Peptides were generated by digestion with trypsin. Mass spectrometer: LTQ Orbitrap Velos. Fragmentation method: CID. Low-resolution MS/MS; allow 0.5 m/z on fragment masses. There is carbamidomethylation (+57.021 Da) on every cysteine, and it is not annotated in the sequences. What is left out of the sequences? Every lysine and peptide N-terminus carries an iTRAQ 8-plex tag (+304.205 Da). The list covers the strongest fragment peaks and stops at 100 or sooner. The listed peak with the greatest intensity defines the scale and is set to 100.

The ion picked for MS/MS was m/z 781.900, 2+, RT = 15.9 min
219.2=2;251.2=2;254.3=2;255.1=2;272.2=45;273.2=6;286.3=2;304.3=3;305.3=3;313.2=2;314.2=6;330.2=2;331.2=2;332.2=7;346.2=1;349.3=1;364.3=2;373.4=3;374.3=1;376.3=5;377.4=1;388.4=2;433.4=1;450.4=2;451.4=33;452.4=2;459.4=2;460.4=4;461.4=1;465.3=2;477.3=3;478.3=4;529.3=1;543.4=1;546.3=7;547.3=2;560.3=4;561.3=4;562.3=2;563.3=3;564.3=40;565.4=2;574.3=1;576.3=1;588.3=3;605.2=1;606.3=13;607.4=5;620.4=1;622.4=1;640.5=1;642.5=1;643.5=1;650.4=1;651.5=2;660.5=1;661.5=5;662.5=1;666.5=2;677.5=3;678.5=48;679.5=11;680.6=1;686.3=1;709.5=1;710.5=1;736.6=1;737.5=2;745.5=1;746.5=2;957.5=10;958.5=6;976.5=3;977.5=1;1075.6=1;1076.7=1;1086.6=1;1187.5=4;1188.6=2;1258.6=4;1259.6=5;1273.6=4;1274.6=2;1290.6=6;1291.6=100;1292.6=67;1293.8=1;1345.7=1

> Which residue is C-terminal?
R, arginine.

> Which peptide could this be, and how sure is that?
ATEPGSEVTDPR
Estimated confidence: secure

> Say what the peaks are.
y2 272.2, y9 957.5, y11 1187.5, b1 376.3, b2 477.3, b3 606.3, b7 976.5, b10 1291.6, y2-H2O 254.3, b2-H2O 459.4, b3-H2O 588.3, b10-H2O 1273.6, b1 13C 377.4, b3 13C 607.4, b7 13C 977.5, y11 13C 1188.6, b10-H2O 13C 1274.6, b10 13C 1292.6

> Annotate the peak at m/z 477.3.
The peak at m/z 477.3 is b2: the first 2 residues (AT), charge 1+.